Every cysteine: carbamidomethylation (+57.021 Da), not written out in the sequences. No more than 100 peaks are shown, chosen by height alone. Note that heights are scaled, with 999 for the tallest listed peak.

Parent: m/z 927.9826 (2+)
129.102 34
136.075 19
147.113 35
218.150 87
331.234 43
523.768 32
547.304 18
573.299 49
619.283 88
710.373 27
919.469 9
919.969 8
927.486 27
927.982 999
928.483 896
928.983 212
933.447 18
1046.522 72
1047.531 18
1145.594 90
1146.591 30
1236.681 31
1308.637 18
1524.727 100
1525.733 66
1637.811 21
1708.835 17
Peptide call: RFEADGVSAIVYTDIAK
Certainty: 0.99
Calculated monoisotopic mass: 1853.9523 Da | Error: -0.9 ppm | Explained intensity: 99% | Backbone bonds with an ion: 8 of 16 | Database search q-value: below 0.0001 | Observed mass: 1853.951 Da
Assignments: prec++ (927.982), prec++ iso1 (928.483), prec++ iso2 (928.983), b14 (1524.727), b11 (1145.594), b5 (619.283), y2 (218.150), b10 (1046.522), b14 iso1 (1525.733), b11++ (573.299), y3 (331.234), y1 (147.113), y1-H2O (129.102), b10++ (523.768), y12 (1236.681), b11 iso1 (1146.591), y6 (710.373), b15 (1637.811), imm(Y) (136.075), b10 iso1 (1047.531), b9 (933.447), b12 (1308.637), y5 (547.304), b16 (1708.835), prec-NH3++ (919.469), prec-NH3++ iso1 (919.969)

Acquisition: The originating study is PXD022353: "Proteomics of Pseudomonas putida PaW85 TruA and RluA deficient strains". Source organism: Pseudomonas putida KT2440. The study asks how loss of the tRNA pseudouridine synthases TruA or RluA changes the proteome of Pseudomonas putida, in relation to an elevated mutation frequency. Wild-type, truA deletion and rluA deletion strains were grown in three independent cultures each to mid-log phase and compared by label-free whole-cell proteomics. The peptides result from digestion with trypsin. Measurements were performed with LTQ Orbitrap XL as the instrument.